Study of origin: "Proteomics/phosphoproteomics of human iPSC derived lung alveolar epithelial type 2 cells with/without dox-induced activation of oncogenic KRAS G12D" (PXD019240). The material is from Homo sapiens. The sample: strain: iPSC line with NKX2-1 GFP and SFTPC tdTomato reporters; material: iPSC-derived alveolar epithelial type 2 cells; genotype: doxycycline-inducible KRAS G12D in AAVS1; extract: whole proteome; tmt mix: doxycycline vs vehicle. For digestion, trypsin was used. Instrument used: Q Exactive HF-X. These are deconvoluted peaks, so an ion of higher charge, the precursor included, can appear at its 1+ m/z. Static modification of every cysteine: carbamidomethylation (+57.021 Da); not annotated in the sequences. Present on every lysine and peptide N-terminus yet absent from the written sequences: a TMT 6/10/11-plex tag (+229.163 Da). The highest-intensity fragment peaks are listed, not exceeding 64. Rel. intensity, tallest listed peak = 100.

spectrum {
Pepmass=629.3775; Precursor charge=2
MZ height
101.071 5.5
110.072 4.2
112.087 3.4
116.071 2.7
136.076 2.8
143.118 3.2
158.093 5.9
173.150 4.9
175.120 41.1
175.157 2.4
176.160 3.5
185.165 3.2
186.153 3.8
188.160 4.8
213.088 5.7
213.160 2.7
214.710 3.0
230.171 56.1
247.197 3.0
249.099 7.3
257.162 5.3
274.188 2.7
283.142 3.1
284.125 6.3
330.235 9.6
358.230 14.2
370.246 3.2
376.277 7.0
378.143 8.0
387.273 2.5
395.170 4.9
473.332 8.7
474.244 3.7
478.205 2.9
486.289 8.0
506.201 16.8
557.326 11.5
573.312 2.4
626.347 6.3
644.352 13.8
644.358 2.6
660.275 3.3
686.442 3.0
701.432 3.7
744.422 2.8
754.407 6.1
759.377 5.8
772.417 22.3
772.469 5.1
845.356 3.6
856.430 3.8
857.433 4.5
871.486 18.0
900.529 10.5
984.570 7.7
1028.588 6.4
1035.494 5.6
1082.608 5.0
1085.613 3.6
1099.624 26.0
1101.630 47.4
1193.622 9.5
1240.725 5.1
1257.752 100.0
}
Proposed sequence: QQASQVLVR
Match confidence: confident, 99%
Formula: C51[13C]4H97N16[15N]O16; Precursor mass error: +0.1 ppm; Explained intensity: 57%; Cleavages seen: 8 of 8; Taxon: Homo sapiens; Residues whose order the peaks leave open: none
Interpreted peaks: {"precursor": 1257.752, "intact tag": 230.171, "y1": 175.120, "b5": 772.417, "b6": 871.486, "b1": 358.230, "b3": 557.326, "y8": 900.529, "a1": 330.235, "b2": 486.289, "b7": 984.570, "b4-H2O": 626.347, "b5-H2O": 754.407, "y1-NH3": 158.093, "immonium Q": 101.071, "y2-NH3": 257.162, "y7": 772.469, "y6": 701.432, "immonium R-NH3": 112.087, "y3-NH3": 370.246, "a5": 744.422, "y2": 274.188, "b4": 644.358, "y3": 387.273}